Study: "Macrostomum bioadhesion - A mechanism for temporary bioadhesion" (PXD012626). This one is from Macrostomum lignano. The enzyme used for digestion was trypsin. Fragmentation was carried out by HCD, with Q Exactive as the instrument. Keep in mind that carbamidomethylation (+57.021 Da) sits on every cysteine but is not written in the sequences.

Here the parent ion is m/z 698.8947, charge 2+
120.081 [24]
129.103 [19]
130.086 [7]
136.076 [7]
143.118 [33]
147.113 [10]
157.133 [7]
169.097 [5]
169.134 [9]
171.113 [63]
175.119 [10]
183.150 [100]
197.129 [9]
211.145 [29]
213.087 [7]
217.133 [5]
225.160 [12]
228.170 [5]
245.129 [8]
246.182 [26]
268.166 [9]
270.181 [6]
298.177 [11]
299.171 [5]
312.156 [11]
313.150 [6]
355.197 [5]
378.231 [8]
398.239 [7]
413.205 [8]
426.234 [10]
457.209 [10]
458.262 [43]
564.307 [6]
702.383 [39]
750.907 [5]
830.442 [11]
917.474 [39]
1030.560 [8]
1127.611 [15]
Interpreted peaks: 147.11 y_1 | 246.18 y_2 | 458.26 y_4 | 702.38 y_6 | 830.44 y_8 | 917.47 y_9 | 1030.56 y_10 | 1127.61 y_11 | 564.31 y_11^2+ | 171.11 b_2 | 270.18 b_3 | 129.10 y_1-H2O | 130.09 y_1-NH3 | 228.17 y_2-H2O | 143.12 a_2 | 169.10 int(AP) | 169.13 int(VP-CO) | 183.15 int(PI-CO) | 197.13 int(VP) | 211.15 int(PI) | 213.09 int(PD) | 217.13 int(PF-CO) | 245.13 int(PF) | 268.17 int(AVP) | 298.18 int(PIS) | 312.16 int(PDV) | 313.15 int(SGAP) | 355.20 int(PISG) | 426.23 int(PISGA) | 457.21 int(PFPD) | 120.08 immonium F
Peptide: VAVPISGAPFPDVK 99%
Calculated monoisotopic mass: 1395.7762 Da
Error: -1.0 ppm
Matched intensity: 89%
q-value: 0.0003
Order not fixed by the main ion series: V1-A2, G7-A8, P9-F10, P11-D12